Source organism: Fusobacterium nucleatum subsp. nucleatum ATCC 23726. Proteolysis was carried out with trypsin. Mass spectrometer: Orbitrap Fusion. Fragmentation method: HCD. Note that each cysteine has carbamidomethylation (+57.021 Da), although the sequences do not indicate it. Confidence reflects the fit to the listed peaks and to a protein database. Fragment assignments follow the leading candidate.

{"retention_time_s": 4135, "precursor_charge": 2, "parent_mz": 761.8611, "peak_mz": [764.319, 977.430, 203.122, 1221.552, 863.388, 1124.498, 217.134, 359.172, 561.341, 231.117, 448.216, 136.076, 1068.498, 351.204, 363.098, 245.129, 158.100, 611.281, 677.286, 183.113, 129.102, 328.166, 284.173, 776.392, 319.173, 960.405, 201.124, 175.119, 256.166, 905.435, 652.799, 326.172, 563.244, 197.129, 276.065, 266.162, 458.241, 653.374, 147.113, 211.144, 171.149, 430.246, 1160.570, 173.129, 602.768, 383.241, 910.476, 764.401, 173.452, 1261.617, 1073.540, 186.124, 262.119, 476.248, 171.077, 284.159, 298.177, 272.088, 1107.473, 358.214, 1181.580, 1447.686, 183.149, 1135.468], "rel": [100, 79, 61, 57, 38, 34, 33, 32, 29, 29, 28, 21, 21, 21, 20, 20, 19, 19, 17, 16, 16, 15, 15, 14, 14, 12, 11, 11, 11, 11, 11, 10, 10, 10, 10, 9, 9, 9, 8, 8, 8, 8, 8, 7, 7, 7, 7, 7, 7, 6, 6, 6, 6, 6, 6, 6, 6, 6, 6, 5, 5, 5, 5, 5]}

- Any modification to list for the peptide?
  Modifications to report: none.

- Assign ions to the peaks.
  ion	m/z
y1	175.119
y3	319.173
y4	448.216
y5	563.244
y6	677.286
y7	764.319
y8	863.388
y9	977.430
y10	1124.498
y11	1221.552
y11^2+	611.281
b2	201.124
y9-17	960.405
y10-17	1107.473
y11-17^2+	602.768
y12-18^2+	652.799
b2-18	183.113
b3-18	284.159
a2	173.129
internal PF-28	217.134
internal PF	245.129
internal FN	262.119
internal PFN	359.172
internal PFNV	458.241

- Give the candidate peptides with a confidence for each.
  ISTPFNVSNDESGR
Confidence: near certain, 99%
Other contenders: none

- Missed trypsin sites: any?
  None.

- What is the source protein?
  Uncharacterized protein (HMPREF0397_1599, D5REG4), residues 117 to 130.

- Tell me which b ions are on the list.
  b2.